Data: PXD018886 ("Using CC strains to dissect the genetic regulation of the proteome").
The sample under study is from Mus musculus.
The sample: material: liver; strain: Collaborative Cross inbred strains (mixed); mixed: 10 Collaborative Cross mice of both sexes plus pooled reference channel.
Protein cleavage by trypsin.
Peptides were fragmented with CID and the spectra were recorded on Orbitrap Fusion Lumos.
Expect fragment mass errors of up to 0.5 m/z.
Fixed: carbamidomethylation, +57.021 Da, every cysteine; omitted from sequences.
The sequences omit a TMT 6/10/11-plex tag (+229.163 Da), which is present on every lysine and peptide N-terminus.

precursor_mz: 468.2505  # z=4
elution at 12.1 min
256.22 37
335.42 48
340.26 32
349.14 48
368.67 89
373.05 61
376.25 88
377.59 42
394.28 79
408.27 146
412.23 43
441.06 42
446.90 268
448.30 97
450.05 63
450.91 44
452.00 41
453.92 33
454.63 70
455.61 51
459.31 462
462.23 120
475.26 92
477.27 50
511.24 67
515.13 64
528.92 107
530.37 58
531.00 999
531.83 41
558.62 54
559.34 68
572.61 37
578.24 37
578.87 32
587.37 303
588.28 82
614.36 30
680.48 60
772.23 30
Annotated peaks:
ion	m/z
y1	376.25
y2	477.27
y3	614.36
y9^2	587.37
y10^2	680.48
b3	511.24
b5-18^2	368.67
y2-18 or b11-18^3	459.31
Proposed peptides:
* HGSWGSGLNMHTK - very strong
Mass error: +0.4 ppm; Matched intensity: 27%; Bonds covered: 5 of 12; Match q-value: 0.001; Taxon: Mus musculus; Stretches of unproven order: H1-S3, G5-M10